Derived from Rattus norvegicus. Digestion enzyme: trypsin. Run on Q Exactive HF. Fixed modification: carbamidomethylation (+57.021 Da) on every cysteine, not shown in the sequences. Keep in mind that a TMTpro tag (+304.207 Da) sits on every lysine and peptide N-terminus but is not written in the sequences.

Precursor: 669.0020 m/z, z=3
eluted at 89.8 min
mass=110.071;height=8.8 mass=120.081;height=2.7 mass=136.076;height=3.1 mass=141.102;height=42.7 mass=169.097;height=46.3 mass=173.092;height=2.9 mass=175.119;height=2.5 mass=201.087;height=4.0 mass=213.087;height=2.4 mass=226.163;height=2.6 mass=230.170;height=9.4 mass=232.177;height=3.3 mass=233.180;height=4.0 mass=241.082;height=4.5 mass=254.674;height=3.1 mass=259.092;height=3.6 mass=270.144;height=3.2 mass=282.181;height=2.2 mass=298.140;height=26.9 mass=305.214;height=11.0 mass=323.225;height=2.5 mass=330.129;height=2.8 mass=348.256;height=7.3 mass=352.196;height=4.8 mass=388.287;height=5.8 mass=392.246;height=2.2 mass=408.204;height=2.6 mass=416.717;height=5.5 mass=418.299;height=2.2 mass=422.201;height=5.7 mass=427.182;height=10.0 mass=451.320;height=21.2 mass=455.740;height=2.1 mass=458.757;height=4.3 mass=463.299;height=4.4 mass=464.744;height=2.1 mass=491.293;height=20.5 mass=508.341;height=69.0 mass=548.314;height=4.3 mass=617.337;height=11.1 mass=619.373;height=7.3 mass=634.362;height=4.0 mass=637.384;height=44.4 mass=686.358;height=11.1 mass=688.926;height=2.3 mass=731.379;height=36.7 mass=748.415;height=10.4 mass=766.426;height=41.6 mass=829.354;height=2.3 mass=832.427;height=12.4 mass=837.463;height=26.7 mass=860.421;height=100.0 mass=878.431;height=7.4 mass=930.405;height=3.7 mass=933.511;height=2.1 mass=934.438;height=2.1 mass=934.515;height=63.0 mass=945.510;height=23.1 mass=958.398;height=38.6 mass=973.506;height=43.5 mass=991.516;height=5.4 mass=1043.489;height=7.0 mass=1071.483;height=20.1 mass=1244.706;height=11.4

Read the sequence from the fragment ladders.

The precursor, m/z 669.0020 with charge state 3+, has neutral mass 2003.984 Da.

The y series is read from the C-terminus and starts from water plus a proton (19.018):
y1 451.320: +432.302 = K(+304.21)
y2 508.341: +57.021 = G
y3 637.384: +129.043 = E
y4 766.426: +129.042 = E
y5 837.463: +71.037 = A
y6 934.515: +97.052 = P
Gap from the last y ion to MH+: 1070.48 = an unassigned stretch

b ions read from the N-terminal end; the starting point is a proton (1.007):
b1 491.293: +490.286 = W with the terminal +304.21
b2 548.314: +57.021 = G
b(n) 829.354: +281.040 = an unassigned stretch
b(n) 958.398: +129.044 = E
b(n) 1071.483: +113.085 = L/I

From these steps alone: WG[281.040 Da]ELPAEEGK. L stands for leucine or isoleucine, which have the same mass.

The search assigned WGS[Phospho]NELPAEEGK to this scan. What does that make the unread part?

The gap of 281.040 is S[Phospho]N, calculated 281.041.
Peptide mass: 2003.985 Da (calculated).

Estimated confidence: 99%
Interpreted peaks:
| m/z | ion |
|---|---|
| 451.32 | y1 |
| 226.16 | y1^2 |
| 508.34 | y2 |
| 254.67 | y2^2 |
| 637.38 | y3 |
| 766.43 | y4 |
| 837.46 | y5 |
| 934.52 | y6 |
| 491.29 | b1 |
| 548.31 | b2 |
| 829.35 | b4 |
| 958.40 | b5 |
| 1071.48 | b6 |
| 619.37 | y3-18 |
| 748.42 | y4-18 |
| 458.76 | y6-18^2 |
| 617.34 | b3-98 |
| 731.38 | b4-98 |
| 860.42 | b5-98 |
| 973.51 | b6-98 |
| 463.30 | a1 |
| 930.41 | a5 |
| 1043.49 | a6 |
| 141.10 | int. PA-28 |
| 169.10 | int. PA |
| 173.09 | int. AE-28 |
| 201.09 | int. AE |
| 241.08 | int. EE-18 |
| 259.09 | int. EE |
| 282.18 | int. LPA |
| 298.14 | int. PAE |
| 330.13 | int. AEE |
| 427.18 | int. PAEE |
| 305.21 | whole tag |